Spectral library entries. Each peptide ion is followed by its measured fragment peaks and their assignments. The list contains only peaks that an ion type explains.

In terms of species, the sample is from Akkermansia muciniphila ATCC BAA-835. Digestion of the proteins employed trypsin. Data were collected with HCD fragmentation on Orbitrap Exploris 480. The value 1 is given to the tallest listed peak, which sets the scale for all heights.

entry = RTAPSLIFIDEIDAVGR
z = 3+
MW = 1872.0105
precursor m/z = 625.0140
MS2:
(120.081 0.71) imm(F)
(175.118 0.18) y1
(402.246 0.21) y4
(517.273 0.41) y5
(630.359 0.30) y6
(759.395 0.33) y7
(874.433 1.00) y8
(886.514 0.55) b8
(1134.579 0.25) y10
END
Conf.: 0.99